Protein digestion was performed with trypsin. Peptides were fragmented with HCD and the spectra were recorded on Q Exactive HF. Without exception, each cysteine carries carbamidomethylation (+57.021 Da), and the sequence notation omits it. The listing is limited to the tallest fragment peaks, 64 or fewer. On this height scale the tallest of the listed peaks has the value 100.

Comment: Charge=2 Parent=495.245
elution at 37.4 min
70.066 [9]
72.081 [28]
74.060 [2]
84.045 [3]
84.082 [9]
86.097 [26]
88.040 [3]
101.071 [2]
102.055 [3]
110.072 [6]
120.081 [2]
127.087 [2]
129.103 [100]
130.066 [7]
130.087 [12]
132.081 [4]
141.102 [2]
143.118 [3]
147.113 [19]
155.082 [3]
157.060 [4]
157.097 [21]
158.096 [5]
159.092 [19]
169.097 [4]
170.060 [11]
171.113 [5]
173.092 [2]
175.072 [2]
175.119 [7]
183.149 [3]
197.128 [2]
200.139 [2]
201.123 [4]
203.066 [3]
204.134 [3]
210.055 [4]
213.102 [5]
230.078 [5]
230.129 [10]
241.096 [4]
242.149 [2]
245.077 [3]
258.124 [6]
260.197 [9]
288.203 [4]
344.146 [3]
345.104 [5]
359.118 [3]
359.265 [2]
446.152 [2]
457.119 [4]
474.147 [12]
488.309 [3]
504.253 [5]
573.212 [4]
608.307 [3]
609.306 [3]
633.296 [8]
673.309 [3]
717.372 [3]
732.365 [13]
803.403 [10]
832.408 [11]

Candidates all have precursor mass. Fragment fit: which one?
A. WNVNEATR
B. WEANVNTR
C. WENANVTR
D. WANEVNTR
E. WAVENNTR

Candidate E. The counts of b and y ions that match are 2 for A, 2 for B, 2 for C, 4 for D and 6 for E.

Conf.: almost certain
Fragment assignments:
- 72.08: V immonium
- 74.06: T immonium
- 84.05: E-18 immonium
- 102.06: E immonium
- 159.09: W immonium
- 175.12: y1
- 230.13: a2
- 258.12: b2
- 504.25: y4
- 633.30: y5
- 732.37: y6
- 803.40: y7